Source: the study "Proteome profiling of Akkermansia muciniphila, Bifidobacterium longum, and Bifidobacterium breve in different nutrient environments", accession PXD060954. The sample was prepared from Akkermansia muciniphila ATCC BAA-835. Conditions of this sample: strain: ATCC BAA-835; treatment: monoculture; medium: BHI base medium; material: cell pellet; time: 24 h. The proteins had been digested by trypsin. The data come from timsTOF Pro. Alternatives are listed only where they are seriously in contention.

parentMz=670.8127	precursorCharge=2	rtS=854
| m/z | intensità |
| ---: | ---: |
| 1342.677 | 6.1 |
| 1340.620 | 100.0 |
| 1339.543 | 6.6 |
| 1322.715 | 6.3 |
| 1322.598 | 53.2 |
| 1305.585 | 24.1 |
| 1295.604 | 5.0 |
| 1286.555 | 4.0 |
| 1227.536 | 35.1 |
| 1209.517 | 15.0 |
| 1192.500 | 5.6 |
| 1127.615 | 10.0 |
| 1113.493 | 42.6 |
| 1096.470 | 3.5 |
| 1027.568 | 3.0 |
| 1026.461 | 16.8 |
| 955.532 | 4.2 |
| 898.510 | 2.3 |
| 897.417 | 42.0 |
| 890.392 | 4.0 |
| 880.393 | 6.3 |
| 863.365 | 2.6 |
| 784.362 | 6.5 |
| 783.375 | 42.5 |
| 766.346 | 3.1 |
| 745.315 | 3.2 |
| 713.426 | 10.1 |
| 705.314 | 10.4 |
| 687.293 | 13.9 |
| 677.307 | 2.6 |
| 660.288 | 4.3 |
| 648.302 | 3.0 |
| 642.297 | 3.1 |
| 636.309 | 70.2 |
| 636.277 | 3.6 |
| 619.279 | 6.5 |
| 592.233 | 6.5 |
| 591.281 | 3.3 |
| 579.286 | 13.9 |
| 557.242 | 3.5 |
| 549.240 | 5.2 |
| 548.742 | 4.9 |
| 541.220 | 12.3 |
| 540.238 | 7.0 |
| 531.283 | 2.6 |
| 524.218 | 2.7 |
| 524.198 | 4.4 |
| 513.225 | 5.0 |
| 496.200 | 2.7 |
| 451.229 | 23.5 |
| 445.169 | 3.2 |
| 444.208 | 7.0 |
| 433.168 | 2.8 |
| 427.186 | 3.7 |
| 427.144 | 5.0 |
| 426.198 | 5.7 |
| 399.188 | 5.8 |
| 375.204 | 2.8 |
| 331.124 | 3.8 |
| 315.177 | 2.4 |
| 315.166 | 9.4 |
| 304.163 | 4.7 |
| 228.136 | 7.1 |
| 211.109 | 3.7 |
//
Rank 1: INSENFGQFER - very strong
Elemental formula: C58H85N17O20
Calculated mass: 1339.6157 Da
Precursor mass error: -3.6 ppm
Explained intensity: 69%
Backbone bonds with an ion: 9 of 10
From protein: FeS assembly protein SufB (Amuc_0488, B2UNV6)
Peak labels: 211.109: b2-NH3; 228.136: b2; 304.163: y2; 315.166: b3; 331.124: NSE internal; 426.198: b4-H2O; 427.186: b4-NH3; 444.208: b4; 445.169: NSEN internal; 451.229: y3; 540.238: b5-H2O; 541.220: b5-NH3; 548.742: y9-NH3++; 549.240: y9-NH3++ iso1; 579.286: y4; 619.279: y5-NH3; 636.309: y5; 705.314: b6; 745.315: b7-NH3; 766.346: y6-NH3; 783.375: y6; 880.393: y7-NH3; 890.392: b8; 897.417: y7; 1026.461: y8; 1096.470: y9-NH3; 1113.493: y9; 1209.517: y10-H2O; 1227.536: y10; 1340.620: p
Probably co-isolated: NVTAGANPISLQR (2+, m/z 670.86): 713.426: y6; 898.510: y8; 955.532: y9; 1127.615: y11